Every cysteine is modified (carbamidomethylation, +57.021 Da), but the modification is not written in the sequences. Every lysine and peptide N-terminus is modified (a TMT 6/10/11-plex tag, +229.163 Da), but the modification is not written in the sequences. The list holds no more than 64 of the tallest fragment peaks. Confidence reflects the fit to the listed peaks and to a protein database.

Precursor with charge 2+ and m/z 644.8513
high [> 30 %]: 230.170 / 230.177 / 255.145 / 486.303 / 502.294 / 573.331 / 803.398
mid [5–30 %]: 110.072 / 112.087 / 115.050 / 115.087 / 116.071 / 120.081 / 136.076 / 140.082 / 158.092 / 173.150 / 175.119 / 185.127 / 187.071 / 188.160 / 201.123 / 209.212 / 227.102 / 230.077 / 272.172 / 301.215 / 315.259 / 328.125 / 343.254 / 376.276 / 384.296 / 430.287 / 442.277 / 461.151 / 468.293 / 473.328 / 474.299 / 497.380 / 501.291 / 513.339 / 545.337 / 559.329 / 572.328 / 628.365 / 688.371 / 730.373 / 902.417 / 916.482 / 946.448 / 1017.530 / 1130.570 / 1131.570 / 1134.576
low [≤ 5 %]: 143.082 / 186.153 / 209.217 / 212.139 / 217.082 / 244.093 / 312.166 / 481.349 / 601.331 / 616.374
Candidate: ISEEDLTPR [99%]
Modifications: only the fixed ones
Monoisotopic mass: 1287.6873 Da
Cleavages seen: 8 of 8
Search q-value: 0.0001
Protein's organism: Homo sapiens
Order not fixed by the main ion series: none
Fragment matches:
whole tag	230.170
b5	803.398
y4	486.303
y2-NH3	255.145
y1	175.119
y2	272.172
b1	343.254
y8	946.448
a1	315.259
y4-H2O	468.293
b3	559.329
b4	688.371
y1-NH3	158.092
b6	916.482
internal-SEED	461.151
b2	430.287
imm. R-NH3	112.087
b7	1017.530
y6	730.373
y5	601.331

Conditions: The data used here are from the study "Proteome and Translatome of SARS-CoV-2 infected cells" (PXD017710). Organism(s): Homo sapiens. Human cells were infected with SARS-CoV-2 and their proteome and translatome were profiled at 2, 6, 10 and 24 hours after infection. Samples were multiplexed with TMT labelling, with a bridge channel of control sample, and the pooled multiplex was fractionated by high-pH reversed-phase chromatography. Sample details: run type: fraction series; material: cells; fraction: 1. Digestion: trypsin. Run on Q Exactive HF, fragmented with HCD.